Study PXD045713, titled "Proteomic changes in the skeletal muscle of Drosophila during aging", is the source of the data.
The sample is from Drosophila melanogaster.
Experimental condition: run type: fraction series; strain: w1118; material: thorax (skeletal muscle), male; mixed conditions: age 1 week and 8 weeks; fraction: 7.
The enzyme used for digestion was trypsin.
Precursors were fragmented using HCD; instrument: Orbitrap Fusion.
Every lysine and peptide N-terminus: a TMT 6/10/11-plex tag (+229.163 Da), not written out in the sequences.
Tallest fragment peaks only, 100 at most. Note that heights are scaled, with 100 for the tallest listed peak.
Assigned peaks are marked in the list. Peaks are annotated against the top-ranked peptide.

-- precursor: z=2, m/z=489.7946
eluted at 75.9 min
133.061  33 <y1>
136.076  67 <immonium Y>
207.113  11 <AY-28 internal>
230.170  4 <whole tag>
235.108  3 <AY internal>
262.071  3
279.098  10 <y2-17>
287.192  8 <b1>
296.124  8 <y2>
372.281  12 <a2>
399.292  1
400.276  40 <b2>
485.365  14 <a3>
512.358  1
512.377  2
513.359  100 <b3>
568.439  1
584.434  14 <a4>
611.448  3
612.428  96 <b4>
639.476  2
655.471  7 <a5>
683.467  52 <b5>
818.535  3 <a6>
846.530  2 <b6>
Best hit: GLLVAYN (prob. 99%)
Modified residues: only the fixed ones; Elemental formula: C43[13C]4H76N9[15N]O12; Calculated mass: 977.5749 Da; Error: -0.2 ppm; Matched intensity: 97%; Bonds covered: 6 of 6; From protein: Protein dj-1beta (dj-1beta, Q9VA37); Organism: Drosophila melanogaster; Stretches of unproven order: none